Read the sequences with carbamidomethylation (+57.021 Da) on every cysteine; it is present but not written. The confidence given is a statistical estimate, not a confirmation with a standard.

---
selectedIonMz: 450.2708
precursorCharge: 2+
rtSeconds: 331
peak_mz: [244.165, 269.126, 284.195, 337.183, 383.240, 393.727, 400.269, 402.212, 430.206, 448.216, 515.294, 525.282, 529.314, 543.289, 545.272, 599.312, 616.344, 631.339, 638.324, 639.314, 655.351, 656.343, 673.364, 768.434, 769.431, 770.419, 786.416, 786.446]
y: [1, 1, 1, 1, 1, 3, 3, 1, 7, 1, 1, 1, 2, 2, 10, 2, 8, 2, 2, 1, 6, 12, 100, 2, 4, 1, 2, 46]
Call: ILGSERPK
ID confidence: 99%
Modifications: none
Formula: C39H70N12O12
Calculated monoisotopic mass: 898.5236 Da
Error: +3.8 ppm
Explained intensity: 88%
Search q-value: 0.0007
Precursor neutral mass: 898.527 Da
Order taken from the database: P7-K8
Marked peaks:
673.364: y6
786.446: y7
656.343: y6-NH3
616.344: y5
430.206: int(GSER)
655.351: y6-H2O
769.431: y7-NH3
400.269: y3
393.727: y7++
529.314: y4
768.434: y7-H2O
599.312: y5-NH3
383.240: y3-NH3
244.165: y2
284.195: b3
337.183: y6++

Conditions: The sample was sourced from Adineta vaga. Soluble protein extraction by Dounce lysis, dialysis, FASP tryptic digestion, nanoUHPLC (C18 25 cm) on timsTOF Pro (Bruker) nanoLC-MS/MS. Sample details: material: whole animal soluble protein extract. The protease used was trypsin. Data acquired on timsTOF Pro.